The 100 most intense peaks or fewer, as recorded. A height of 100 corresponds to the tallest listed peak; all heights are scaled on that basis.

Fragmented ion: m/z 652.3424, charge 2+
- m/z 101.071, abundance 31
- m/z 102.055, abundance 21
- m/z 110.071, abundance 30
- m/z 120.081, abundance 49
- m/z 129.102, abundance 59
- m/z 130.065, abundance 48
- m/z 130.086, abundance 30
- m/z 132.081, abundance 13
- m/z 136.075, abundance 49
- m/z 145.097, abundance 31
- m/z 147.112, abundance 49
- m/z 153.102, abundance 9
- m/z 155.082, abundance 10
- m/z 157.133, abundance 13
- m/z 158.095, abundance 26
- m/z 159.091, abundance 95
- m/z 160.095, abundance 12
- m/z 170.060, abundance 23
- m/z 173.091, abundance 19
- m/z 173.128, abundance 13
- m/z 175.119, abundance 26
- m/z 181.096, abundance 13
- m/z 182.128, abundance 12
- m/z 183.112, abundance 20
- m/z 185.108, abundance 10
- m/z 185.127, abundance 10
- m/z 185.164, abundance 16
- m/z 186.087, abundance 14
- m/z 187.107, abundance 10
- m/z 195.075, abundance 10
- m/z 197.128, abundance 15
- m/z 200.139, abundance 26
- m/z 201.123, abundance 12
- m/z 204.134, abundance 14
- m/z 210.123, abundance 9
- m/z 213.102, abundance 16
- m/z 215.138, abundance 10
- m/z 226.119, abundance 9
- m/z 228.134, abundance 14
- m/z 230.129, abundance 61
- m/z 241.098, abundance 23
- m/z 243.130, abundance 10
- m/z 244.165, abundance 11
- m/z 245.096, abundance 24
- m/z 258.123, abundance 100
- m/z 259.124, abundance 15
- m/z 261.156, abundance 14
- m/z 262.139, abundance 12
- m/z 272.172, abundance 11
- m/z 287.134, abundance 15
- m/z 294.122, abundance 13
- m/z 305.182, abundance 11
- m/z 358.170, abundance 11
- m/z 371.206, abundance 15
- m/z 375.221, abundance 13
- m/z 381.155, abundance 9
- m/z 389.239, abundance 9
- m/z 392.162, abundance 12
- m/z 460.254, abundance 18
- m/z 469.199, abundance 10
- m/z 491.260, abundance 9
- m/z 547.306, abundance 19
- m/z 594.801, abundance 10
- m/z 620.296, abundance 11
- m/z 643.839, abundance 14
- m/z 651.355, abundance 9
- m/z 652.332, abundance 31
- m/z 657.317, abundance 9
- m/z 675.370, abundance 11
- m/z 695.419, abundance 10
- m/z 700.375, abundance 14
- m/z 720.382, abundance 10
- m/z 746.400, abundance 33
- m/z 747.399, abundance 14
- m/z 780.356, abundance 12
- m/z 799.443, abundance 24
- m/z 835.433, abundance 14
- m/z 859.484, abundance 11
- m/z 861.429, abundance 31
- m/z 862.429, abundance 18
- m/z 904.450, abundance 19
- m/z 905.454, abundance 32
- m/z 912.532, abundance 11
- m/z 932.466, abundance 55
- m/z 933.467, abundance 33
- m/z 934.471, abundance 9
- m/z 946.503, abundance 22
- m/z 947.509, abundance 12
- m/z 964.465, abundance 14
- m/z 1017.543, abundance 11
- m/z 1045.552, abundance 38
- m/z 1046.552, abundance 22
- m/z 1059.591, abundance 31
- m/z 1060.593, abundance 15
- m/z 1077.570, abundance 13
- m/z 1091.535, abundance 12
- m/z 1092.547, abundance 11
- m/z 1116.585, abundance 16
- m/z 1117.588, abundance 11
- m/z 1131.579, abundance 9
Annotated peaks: y1 +K (147.11); y2 +D (262.14); y3 +I (375.22); y6 +EEI (746.40); y7 +L (859.48); y8 +S (946.50); y9 +A (1017.54); y10 +N (1131.58); b2 +TA (173.09); b3 +N (287.13); b4 +A (358.17); y1-H2O (129.10); y1-NH3 (130.09); b2-H2O (155.08); a2 (145.10); immonium E (102.06); y6 isotope (747.40); y8 isotope (947.51)
Call: TANASLEEIIDK, 0.98
PTMs: none; Formula: C55H94N14O22; Calculated monoisotopic mass: 1302.6667 Da; Matched intensity: 19%; Bond coverage: 8 of 11; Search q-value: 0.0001; Protein match: Intermembrane lipid transfer protein VPS13C (Vps13c, Q8BX70); Position in protein: 732-743; Protein's organism: Mus musculus; Order taken from the database: T1-A2, E7-I9
Probable second peptide in the scan: WAIADAQSAIEK, charge 2, m/z 651.84; its peaks: b2 (258.12); b3 (371.21); y3 (389.24); y5 (547.31); y8 (861.43); y9 (932.47); y10 (1045.55); y11 (1116.59)

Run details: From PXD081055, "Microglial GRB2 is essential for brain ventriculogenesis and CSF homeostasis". Sample species: Mus musculus. The sample: material: whole brain; genotype: microglia-specific Grb2 knockout (Cx3cr1-Cre Grb2 fl/fl); health: hydrocephalus. Protein digestion was performed with trypsin. MS2 spectra: HCD, acquired on Q Exactive Plus.